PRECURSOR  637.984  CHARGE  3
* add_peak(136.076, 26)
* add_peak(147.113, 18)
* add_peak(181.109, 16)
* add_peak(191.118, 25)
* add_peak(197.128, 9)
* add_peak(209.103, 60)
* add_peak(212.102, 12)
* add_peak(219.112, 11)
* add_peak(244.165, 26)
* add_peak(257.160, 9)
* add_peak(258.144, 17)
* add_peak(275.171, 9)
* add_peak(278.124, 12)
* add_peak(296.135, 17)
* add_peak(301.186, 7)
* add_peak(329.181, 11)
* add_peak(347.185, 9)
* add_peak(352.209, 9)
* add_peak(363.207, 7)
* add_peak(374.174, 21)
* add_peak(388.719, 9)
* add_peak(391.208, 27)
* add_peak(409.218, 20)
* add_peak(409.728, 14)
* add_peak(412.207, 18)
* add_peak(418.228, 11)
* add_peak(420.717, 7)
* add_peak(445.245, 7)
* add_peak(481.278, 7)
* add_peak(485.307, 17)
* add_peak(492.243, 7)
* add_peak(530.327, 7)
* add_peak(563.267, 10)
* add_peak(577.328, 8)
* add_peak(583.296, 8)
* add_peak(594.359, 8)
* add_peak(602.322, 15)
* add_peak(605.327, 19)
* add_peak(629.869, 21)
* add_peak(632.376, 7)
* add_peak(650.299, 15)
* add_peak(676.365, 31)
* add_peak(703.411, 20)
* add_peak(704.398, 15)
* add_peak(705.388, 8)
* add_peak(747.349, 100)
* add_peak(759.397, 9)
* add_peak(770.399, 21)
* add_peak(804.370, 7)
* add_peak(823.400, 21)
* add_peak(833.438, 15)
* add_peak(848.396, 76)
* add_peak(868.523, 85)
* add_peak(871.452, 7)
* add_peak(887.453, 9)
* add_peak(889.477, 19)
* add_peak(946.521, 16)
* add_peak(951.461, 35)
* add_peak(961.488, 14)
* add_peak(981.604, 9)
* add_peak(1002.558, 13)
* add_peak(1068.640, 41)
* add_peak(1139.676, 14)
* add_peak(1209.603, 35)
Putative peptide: KYAEIAM(ox)QITPSSEAEK
Chance of being right: 0.99
Mods: oxidation on M7; Chemical formula: C82H134N20O30S; Calculated mass: 1910.9295 Da; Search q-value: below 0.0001
Matched peaks:
y1 147.113
y5 563.267
y6 650.299
y7 747.349
y7(2+) 374.174
y8 848.396
y9 961.488
b3 363.207
b4 492.243
b5 605.327
b6 676.365
b7 823.400
b7(2+) 412.207
b8 951.461
b10(2+) 583.296
y2-18 258.144
y3-18 329.181
b7-64 759.397
imm. Y 136.076
Likely co-fragmented peptide: HASIPAGIAALQK [z=2] - b2 209.103, y2 275.171, b3 296.135, b4 409.218, y5 530.327, y9 868.523, y10 981.604, y11 1068.640, y12 1139.676

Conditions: The sample originates from Maribacter sp. MAR_2009_72. Recorded for this sample: strain: MAR_2009_72 (DSM 29384); material: cells; medium: HaHa_100V with 0.3 g/L casamino acids; treatment: galactose; dose: 2 g/L; time: harvest at OD600 0.25. Proteins were digested with trypsin. Instrument = Q Exactive HF; fragmentation = HCD.